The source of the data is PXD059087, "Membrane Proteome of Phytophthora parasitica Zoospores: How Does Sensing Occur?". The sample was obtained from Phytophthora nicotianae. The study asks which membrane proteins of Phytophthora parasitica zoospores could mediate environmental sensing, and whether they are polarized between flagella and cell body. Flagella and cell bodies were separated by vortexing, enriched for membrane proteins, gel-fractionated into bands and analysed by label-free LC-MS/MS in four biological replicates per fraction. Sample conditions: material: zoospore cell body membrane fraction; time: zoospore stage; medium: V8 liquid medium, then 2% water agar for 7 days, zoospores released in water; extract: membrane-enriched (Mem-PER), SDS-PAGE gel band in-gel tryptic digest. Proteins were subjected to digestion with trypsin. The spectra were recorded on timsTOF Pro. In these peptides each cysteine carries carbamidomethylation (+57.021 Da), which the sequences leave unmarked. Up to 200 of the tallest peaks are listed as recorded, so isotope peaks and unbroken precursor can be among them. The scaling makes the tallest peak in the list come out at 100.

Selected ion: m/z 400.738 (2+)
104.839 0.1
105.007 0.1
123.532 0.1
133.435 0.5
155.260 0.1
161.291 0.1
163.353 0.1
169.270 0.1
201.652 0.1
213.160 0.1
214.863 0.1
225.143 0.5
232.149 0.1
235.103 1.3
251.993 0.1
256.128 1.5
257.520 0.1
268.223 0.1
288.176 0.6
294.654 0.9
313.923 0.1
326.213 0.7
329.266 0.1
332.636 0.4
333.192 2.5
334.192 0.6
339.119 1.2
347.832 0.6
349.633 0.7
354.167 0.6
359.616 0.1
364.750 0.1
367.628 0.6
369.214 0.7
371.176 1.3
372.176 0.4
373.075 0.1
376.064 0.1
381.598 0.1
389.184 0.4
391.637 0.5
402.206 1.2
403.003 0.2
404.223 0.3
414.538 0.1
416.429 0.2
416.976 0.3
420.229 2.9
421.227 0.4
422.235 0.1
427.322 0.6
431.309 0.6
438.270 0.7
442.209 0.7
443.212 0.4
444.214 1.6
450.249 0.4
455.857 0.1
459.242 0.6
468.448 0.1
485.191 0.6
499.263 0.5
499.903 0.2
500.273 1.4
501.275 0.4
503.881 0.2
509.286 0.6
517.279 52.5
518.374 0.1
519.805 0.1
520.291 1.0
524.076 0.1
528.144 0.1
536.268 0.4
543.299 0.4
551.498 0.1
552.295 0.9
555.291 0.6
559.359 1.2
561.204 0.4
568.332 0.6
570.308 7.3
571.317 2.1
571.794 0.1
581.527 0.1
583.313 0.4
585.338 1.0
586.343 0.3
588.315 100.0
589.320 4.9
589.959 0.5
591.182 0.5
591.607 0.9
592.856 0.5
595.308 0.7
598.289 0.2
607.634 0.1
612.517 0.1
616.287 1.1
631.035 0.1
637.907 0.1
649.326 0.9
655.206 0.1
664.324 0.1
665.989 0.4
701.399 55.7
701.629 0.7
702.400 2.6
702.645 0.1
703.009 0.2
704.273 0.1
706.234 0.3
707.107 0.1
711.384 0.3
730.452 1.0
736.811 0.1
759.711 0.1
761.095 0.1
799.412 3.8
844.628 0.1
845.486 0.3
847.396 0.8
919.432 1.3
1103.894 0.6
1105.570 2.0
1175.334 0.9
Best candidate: VLAPSWK [secure]
Modifications: none
Theoretical neutral mass: 799.4592 Da
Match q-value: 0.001
Neutral mass: 799.461 Da
Order not fixed by the main ion series: W6-K7
Annotated peaks:
| m/z | ion |
|---|---|
| 213.160 | b2 |
| 256.128 | internal APS |
| 333.192 | y2 |
| 334.192 | y2 isotope |
| 369.214 | internal LAPS |
| 420.229 | y3 |
| 442.209 | internal APSW |
| 499.263 | y4-H2O |
| 517.279 | y4 |
| 570.308 | y5-H2O |
| 588.315 | y5 |
| 589.320 | y5 isotope |
| 701.399 | y6 |
| 702.400 | y6 isotope |